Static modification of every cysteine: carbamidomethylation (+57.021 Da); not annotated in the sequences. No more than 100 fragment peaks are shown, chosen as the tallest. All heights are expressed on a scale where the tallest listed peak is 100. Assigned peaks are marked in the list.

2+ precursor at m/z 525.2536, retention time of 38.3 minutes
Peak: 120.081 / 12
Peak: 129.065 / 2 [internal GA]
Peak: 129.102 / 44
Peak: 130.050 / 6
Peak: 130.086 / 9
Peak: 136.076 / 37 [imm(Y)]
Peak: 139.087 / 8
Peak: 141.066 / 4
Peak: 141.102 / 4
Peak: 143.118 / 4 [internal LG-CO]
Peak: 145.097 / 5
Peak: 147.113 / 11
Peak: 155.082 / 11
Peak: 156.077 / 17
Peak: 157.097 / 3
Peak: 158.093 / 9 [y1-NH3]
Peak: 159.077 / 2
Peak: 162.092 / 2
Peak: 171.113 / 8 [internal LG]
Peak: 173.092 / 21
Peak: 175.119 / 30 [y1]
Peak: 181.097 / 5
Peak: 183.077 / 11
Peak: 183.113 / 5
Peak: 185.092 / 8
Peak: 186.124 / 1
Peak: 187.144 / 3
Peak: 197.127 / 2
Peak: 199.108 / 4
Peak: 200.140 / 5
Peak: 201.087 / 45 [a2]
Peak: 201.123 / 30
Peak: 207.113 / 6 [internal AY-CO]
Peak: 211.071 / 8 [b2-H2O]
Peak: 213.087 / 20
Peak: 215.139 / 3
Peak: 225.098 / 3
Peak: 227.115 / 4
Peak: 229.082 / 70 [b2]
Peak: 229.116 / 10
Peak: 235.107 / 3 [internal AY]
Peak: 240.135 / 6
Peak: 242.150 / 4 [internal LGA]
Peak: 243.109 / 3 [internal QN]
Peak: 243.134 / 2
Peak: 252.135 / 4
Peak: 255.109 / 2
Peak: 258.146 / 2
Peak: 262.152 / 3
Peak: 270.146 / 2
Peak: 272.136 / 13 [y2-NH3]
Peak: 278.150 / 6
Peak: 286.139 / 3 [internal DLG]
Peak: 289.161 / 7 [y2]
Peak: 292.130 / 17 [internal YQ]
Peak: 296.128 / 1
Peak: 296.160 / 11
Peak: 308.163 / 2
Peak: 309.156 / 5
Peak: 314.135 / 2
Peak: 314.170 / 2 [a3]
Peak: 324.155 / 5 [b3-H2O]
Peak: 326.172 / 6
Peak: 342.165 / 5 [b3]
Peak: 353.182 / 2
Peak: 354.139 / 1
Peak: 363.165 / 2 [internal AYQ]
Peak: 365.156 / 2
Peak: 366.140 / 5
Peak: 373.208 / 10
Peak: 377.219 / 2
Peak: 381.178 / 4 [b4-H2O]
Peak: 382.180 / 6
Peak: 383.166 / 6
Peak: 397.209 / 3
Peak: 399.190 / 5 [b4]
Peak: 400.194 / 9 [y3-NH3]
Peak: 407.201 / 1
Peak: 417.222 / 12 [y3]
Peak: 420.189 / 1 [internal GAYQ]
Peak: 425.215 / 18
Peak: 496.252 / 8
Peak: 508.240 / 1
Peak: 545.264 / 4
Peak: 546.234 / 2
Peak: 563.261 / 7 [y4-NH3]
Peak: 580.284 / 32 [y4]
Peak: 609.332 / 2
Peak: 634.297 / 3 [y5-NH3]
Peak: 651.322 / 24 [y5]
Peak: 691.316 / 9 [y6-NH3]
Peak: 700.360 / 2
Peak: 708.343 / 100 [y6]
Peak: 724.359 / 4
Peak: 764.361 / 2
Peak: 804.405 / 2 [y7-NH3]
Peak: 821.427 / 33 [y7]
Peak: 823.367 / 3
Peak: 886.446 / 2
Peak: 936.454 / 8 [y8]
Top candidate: (ac)-ADLGAYQNR (0.85)
Modified residues: acetylation on the N-terminus
Molecular formula: C44H68N14O16
Precursor mass error: -1.1 ppm
Intensity explained: 57%
Backbone bonds with an ion: 8 of 8
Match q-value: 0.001
Observed mass: 1048.493 Da

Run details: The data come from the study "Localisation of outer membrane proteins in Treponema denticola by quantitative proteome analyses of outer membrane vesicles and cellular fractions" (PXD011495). The sample was prepared from Treponema denticola ATCC 35405. Recorded for this sample: strain: ATCC 35405. enzyme=trypsin. Fragmentation: HCD; instrument: Q Exactive.